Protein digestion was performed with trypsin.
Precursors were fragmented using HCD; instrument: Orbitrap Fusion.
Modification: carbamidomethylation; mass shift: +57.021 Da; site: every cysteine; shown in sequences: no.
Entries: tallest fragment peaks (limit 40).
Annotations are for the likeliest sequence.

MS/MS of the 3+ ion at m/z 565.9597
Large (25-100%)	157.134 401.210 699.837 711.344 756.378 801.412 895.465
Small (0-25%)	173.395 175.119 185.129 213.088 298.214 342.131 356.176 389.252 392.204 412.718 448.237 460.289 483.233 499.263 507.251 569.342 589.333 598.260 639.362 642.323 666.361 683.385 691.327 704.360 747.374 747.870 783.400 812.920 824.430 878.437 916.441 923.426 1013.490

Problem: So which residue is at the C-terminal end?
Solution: Arginine, written R.

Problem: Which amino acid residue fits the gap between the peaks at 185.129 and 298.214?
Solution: Gap: 113.085 | Match: leucine or isoleucine (L/I) | Residue mass: 113.084

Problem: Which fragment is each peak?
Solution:
- 175.119: y1
- 389.252: y3
- 460.289: y4
- 589.333: y5
- 704.360: y6
- 801.412: y7
- 401.210: y7++
- 916.441: y8
- 1013.490: y9
- 507.251: y9++
- 642.323: y11++
- 699.837: y12++
- 756.378: y13++
- 812.920: y14++
- 185.129: b2
- 298.214: b3
- 569.342: b5
- 683.385: b6
- 895.465: b8
- 448.237: b8++
- 783.400: y7-H2O
- 392.204: y7-H2O++
- 691.327: y12-NH3++
- 747.374: y13-H2O++
- 747.870: y13-NH3++
- 666.361: b6-NH3
- 878.437: b8-NH3
- 157.134: a2
- 213.088: internal-PD
- 342.131: internal-PDE
- 483.233: internal-DRNP
- 499.263: internal-LDRN

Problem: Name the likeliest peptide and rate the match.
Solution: ALLDRNPDPDEATIR
P(correct): 99%
Alternative assignments: none